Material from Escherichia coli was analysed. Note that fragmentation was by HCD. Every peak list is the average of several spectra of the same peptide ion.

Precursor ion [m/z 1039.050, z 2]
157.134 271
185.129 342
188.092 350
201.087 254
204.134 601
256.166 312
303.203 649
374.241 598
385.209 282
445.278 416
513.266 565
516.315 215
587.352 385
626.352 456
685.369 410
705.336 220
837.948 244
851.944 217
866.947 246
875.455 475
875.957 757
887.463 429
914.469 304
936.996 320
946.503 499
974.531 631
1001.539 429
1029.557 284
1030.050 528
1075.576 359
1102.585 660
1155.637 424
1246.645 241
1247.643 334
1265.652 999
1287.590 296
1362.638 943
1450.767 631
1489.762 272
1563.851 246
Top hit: AIAEQLK[Carboxymethyl]YTGNKDAAAAVGK (99%)
Monoisotopic mass: 2076.0851 Da
Explained intensity: 48%
Bonds covered: 14 of 19
Protein match: Large ribosomal subunit protein uL18 (rplR, P0C018)
Protein positions: 57-76
Organism: Escherichia coli
Stretches of unproven order: A1-I2, G10-D13, G19-K20
Ion assignments: 157.134 is a2, 185.129 is b2, 201.087 is int AE, 204.134 is y2, 256.166 is b3, 303.203 is y3, 374.241 is y4, 385.209 is b4, 445.278 is y5, 513.266 is b5, 516.315 is y6, 587.352 is y7, 626.352 is b6, 837.948 is y16-H2O²⁺, 1001.539 is y11, 1030.050 is p-H2O²⁺, 1102.585 is y12, 1265.652 is y13